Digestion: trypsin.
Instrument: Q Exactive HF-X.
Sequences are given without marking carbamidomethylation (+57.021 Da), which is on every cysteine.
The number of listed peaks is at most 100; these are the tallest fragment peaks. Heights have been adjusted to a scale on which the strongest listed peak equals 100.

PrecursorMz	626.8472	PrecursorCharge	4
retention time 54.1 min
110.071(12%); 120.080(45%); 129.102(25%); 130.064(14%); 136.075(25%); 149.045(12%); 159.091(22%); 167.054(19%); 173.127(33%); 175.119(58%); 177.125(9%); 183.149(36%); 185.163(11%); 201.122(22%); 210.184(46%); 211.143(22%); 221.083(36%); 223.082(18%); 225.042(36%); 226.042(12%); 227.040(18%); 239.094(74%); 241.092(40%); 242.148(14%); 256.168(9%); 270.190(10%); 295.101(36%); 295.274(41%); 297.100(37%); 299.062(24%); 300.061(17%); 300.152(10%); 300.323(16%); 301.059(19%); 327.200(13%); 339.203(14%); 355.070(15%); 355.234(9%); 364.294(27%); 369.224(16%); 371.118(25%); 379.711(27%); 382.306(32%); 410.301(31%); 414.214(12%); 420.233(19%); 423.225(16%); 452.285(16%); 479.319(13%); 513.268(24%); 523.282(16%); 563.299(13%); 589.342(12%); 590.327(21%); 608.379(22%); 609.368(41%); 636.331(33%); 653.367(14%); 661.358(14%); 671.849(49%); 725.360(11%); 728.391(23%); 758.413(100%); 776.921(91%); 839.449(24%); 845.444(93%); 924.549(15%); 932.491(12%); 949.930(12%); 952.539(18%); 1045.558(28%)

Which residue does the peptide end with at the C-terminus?
The residue is arginine (R).

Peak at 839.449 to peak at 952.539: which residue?
A gap of 113.090 fits leucine or isoleucine (L/I), residue mass 113.084.

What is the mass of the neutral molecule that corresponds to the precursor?
2503.360 Da [(m/z − 1.00728) × 4].

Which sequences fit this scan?
LRPQTGWLPLAFGLDWQRPPR - very high

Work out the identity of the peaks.
175.12 [y1], 369.22 [y3], 327.20 [y5^2], 636.33 [y10^2], 671.85 [y11^2], 728.39 [y12^2], 776.92 [y13^2], 270.19 [b2], 653.37 [b6], 839.45 [b7], 420.23 [b7^2], 952.54 [b8], 120.08 [imm(F)], 159.09 [imm(W)]